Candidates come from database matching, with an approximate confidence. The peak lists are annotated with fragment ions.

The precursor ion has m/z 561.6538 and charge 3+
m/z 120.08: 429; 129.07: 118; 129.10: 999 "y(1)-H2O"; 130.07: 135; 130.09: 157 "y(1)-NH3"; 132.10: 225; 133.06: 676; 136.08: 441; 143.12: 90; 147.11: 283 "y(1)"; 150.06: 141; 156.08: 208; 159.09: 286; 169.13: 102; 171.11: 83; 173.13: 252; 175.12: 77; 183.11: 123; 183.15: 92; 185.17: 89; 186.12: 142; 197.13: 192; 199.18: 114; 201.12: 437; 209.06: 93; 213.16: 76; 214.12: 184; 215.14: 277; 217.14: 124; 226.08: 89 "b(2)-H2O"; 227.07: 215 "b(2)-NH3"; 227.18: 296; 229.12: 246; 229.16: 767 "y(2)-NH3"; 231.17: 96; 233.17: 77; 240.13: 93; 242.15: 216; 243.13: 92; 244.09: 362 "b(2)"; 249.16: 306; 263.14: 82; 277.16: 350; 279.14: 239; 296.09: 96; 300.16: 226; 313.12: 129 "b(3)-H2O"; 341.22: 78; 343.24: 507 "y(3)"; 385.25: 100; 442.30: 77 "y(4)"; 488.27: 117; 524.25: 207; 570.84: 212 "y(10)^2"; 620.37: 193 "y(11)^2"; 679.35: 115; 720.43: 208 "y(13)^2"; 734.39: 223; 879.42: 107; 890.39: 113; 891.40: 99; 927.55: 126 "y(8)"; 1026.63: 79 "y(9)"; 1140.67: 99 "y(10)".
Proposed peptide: DQSLVNVEDKIVPVK, very strong
Modified residues: none
Formula: C74H127N19O25
Theoretical neutral mass: 1681.9251 Da
Precursor mass error: +8.6 ppm
Intensity explained: 34%
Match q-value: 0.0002
Taxon: Nematostella vectensis
Order taken from the database: D1-Q2, S3-L4, E8-I11, P13-V14

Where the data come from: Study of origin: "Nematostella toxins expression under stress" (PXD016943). Species: Nematostella vectensis. Sample conditions: material: whole polyps (3 females pooled); strain: North Carolina population; treatment: control (20 °C, normal conditions). Enzyme: trypsin. Tandem mass spectra were obtained on Q Exactive by means of HCD fragmentation.